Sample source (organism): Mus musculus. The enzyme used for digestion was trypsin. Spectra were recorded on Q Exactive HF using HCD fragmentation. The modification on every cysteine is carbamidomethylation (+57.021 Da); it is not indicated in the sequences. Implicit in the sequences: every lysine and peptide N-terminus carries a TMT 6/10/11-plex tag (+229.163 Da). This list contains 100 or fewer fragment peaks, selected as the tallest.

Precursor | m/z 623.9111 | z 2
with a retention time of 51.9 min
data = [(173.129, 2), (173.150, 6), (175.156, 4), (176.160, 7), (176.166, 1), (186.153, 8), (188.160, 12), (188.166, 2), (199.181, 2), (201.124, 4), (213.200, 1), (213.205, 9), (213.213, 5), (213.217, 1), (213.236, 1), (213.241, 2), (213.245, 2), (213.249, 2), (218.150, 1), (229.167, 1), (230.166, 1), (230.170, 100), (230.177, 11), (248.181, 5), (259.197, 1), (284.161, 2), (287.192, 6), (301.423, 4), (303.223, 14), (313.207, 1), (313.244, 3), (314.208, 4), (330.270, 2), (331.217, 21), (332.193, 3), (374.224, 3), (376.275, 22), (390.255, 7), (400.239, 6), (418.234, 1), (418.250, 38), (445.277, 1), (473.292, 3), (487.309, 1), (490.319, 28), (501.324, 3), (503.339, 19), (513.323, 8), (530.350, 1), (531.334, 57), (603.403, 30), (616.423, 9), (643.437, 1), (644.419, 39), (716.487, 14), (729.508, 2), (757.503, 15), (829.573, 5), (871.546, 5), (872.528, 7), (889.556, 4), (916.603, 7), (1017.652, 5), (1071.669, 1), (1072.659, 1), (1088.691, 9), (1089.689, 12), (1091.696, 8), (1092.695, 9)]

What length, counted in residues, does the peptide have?
It contains 7 residues.

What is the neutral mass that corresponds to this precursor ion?
That works out to 1245.808 Da: (m/z − 1.00728) × 2.

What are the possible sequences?
TSLILNK (secure, 99%)

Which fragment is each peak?
173.129,int SL-CO
201.124,int SL
230.170,whole tag
303.223,a1
314.208,int SLI
331.217,b1
376.275,y1
390.255,a2
400.239,b2-H2O
418.250,b2
473.292,y2-NH3
490.319,y2
503.339,a3
513.323,b3-H2O
531.334,b3
603.403,y3
616.423,a4
644.419,b4
716.487,y4
729.508,a5
757.503,b5
829.573,y5
871.546,b6
916.603,y6

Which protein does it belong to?
E3 ubiquitin-protein ligase MYCBP2 (Mycbp2, Q7TPH6), residues 2267 to 2273.

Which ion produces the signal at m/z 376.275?
m/z 376.275 represents y1, namely the last residue (K), charge 1+.

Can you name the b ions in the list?
b1, b2, b3, b4, b5 and b6.

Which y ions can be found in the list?
y1, y2, y3, y4, y5 and y6.